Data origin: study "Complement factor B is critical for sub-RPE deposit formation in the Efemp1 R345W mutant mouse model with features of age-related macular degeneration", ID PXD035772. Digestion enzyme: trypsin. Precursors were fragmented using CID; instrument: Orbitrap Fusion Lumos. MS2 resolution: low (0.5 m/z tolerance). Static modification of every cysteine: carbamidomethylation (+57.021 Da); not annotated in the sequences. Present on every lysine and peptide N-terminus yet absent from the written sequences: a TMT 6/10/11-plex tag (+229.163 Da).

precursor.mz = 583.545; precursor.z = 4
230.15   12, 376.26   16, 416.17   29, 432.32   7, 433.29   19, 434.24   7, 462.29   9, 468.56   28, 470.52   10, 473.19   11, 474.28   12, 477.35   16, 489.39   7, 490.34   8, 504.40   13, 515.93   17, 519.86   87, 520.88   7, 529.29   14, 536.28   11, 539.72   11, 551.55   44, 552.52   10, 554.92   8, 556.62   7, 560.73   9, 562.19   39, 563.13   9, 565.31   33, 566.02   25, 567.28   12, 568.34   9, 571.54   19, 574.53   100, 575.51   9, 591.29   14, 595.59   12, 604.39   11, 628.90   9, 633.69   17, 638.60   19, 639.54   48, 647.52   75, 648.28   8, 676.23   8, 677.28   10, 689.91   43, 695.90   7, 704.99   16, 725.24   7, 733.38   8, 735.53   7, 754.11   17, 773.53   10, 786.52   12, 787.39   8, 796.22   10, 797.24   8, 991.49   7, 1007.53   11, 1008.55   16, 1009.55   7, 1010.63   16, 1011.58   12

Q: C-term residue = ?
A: K = lysine.

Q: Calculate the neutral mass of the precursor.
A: Using (m/z − 1.00728) × 4, the mass is 2330.151 Da.

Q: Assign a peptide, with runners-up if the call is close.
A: ADLPCHDPQDQPHSAGK
P(correct): 99%

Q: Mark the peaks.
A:
* 376.26 = y(1)
* 416.17 = b(2)
* 433.29 = y(2)
* 434.24 = y(2) 13C
* 462.29 = b(6)(2+)
* 470.52 = y(11)(3+)
* 477.35 = y(7)(2+)
* 504.40 = y(3)
* 519.86 = b(7)(2+)
* 529.29 = b(3)
* 591.29 = y(4)
* 639.54 = y(15)(3+)
* 647.52 = y(10)(2+)
* 689.91 = b(10)(2+)
* 695.90 = y(11)-H2O(2+)
* 704.99 = y(11)(2+)
* 754.11 = b(11)(2+)
* 773.53 = y(12)(2+)
* 786.52 = b(5)
* 787.39 = b(5) 13C

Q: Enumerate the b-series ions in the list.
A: b2, b3, b5, b6, b7, b10 and b11.

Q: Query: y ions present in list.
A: y1, y2, y3, y4, y7, y10, y11, y12 and y15.